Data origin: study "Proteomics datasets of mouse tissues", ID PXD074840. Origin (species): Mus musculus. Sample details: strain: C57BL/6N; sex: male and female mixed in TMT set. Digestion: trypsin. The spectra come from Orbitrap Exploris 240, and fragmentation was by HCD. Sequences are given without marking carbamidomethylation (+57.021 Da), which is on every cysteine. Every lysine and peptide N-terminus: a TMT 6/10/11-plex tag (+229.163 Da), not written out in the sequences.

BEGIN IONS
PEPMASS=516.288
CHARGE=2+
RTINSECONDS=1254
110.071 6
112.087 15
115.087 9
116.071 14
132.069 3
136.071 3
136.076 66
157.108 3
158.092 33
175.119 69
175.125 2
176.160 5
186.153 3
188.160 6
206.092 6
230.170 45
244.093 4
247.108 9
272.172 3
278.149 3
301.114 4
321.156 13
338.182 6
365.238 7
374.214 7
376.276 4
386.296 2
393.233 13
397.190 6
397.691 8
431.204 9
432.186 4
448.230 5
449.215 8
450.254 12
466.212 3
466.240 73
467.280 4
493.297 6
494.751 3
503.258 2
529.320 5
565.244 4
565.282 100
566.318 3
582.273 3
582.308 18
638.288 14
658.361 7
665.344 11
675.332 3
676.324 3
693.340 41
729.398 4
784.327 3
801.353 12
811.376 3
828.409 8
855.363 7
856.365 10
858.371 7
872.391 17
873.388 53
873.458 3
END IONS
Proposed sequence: ADLEAQR (prob. 0.55)
Peak labels: 112.09 immonium R-17, 157.11 y1-18, 158.09 y1-17, 175.12 y1, 230.17 intact tag, 374.21 y3, 503.26 y4, 529.32 b3, 658.36 b4, 729.40 b5